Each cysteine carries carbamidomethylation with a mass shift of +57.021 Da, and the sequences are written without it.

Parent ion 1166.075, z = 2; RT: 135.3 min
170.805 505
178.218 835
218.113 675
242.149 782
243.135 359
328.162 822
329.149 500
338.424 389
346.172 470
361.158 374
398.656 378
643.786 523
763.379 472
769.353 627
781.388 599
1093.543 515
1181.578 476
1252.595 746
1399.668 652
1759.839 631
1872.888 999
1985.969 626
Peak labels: 218.113 (y2 +AQ); 346.172 (y3 +Q); 243.135 (b2 +IE); 781.388 (b7); 1181.578 (b11); 1252.595 (b12 +A); 1399.668 (b13 +F); 1759.839 (b16 +CSL); 1872.888 (b17 +L); 1985.969 (b18 +L); 328.162 (y3-H2O); 329.149 (y3-NH3); 763.379 (b7-H2O); 242.149 (internal LQ)
Candidate: IEVSQSHPAMTAFCSLLLQAQ - fairly high, 90%
Modified residues: only the fixed ones; Theoretical neutral mass: 2330.1399 Da; Matched intensity: 68%; Backbone bonds with an ion: 9 of 20; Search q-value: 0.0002; Source protein: Receptor for retinol uptake STRA6 (STRA6, Q9BX79); Taxon: Homo sapiens

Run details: The sample is from Homo sapiens. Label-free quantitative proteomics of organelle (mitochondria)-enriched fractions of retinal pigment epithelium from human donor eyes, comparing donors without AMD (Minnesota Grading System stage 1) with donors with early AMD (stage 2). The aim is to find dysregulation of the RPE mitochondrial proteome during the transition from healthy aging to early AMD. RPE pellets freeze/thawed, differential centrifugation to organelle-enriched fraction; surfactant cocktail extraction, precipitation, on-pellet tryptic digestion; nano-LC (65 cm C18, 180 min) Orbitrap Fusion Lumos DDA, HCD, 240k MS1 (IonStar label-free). The sample: material: retinal pigment epithelium, organelle-enriched fraction; clinical group: early AMD (Minnesota Grading System stage 2). enzyme=trypsin. Acquisition instrument: Orbitrap Fusion Lumos.